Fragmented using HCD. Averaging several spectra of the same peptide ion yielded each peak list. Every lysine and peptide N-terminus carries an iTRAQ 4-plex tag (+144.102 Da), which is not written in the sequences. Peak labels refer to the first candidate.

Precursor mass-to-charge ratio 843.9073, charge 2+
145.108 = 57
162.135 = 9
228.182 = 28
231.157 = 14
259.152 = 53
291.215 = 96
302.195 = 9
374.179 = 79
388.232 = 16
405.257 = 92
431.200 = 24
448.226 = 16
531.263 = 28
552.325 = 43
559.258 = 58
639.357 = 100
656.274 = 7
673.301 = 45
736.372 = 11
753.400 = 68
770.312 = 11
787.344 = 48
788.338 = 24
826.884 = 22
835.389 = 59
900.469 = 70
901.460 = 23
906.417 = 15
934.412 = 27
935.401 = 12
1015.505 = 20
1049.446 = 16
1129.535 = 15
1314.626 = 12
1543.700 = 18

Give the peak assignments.
mz,ion
291.215,y1
405.257,y2
552.325,y3
639.357,y4
753.400,y5
900.469,y6
259.152,b1
374.179,b2
431.200,b3
559.258,b4
673.301,b5
787.344,b6
934.412,b7
388.232,y2-NH3
736.372,y5-NH3
656.274,b5-NH3
770.312,b6-NH3
231.157,a1
531.263,a4
906.417,a7
835.389,p-NH3++
145.108,intact tag
788.338,b6 M+1
901.460,y6 M+1
935.401,b7 M+1

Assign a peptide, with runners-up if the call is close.
NDGQNNFNSFNK (0.99)